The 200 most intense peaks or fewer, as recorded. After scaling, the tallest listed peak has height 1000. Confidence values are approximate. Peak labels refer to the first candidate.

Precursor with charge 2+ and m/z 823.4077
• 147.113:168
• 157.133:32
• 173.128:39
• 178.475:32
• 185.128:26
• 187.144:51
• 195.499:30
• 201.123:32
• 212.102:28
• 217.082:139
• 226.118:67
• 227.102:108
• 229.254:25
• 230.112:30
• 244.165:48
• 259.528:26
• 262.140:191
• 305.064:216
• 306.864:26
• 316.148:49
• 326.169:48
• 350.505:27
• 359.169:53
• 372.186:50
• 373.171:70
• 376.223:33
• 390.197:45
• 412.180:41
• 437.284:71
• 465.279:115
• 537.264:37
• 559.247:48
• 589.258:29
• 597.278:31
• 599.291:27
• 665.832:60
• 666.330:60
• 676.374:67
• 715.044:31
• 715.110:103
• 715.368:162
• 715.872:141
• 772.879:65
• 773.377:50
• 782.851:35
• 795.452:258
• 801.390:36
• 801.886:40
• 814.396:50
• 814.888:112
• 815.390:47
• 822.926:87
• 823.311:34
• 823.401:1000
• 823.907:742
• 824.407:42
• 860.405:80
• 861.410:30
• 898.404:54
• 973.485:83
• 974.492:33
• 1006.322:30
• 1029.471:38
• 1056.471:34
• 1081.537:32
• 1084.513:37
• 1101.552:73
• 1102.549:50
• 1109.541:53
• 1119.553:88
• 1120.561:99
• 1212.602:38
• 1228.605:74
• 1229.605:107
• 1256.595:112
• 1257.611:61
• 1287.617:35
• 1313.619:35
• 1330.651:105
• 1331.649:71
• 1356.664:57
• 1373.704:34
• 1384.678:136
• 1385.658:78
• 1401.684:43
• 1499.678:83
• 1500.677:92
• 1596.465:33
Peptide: no peptide assigned
Measured neutral mass: 1644.801 Da

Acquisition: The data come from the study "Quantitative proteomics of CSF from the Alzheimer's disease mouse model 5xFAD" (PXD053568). Sample: Mus musculus. Experimental condition: material: cerebrospinal fluid. Proteolytic enzyme: trypsin. Fragmentation was carried out by HCD, with Q Exactive HF as the instrument.